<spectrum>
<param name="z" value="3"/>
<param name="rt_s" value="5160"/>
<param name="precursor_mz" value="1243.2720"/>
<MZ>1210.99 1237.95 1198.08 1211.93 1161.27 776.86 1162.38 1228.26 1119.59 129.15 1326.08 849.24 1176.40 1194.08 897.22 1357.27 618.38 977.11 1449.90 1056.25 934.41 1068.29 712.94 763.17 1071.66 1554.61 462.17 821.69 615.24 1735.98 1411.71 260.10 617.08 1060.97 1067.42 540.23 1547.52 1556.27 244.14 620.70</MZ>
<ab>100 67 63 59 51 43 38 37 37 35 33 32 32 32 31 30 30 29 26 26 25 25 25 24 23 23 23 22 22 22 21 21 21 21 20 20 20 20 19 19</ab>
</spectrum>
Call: KAPSRLNSEEQLAQYMSDAGNEFGPGTAYGNALIK
Confidence in the match: fairly high, 90%
PTMs: none; Calculated monoisotopic mass: 3726.7948 Da; Share of listed intensity explained: 30%; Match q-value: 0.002; Taxon: Xenopus laevis; Stretches of unproven order: K1-R5, L6-Q11, L12-A13, Q14-A19, G20-E22, F23-T27, A28-Y29, G30-A32, I34-K35
Peak assignments: 129.15 = y1-18, 260.10 = y2, 540.23 = b5, 615.24 = y6, 620.70 = b11^2+, 712.94 = b13^2+, 776.86 = b14^2+ or y15^2+, 849.24 = y8, 1060.97 = b19^2+, 1119.59 = b32^3+, 1210.99 = b22^2+

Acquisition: The sample was prepared from Xenopus laevis. Recorded for this sample: material: egg extract; extract: biotinylated H3.3 N-terminal tail peptide pull-down, streptavidin beads. The protease here was trypsin. Fragmentation: HCD; instrument: Orbitrap Fusion. Expect fragment mass errors of up to 0.5 m/z.